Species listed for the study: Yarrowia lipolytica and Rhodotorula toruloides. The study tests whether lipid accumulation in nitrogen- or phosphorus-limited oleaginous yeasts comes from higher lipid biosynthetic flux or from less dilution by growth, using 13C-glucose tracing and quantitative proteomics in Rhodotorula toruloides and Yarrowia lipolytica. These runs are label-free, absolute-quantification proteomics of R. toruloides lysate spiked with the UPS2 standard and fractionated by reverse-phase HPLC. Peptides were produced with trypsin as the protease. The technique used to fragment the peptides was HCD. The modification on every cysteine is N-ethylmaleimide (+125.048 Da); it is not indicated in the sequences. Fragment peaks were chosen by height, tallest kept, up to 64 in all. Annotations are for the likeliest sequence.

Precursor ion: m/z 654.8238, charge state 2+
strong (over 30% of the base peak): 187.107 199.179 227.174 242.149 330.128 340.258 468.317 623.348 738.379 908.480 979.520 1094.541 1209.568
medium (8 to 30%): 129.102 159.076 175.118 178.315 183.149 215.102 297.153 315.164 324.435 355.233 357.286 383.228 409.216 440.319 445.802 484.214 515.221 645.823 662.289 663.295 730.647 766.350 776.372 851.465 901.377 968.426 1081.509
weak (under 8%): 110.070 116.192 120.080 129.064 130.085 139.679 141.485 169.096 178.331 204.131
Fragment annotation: 129.064 -> int. AG, 175.118 -> y(1), 187.107 -> a(2), 215.102 -> b(2), 242.149 -> int. AGL, 330.128 -> b(3), 409.216 -> y(3), 623.348 -> y(5), 645.823 -> precursor-H2O++, 738.379 -> y(6), 851.465 -> y(7), 908.480 -> y(8), 979.520 -> y(9), 1094.541 -> y(10), 1209.568 -> y(11)
Shortlist: {"VDDAGLDTLAYR": 0.99}
Error: -2.1 ppm | Bonds covered: 9 of 11 | Organism: Rhodotorula toruloides | Order not shown by the fragments: T8-L9, A10-Y11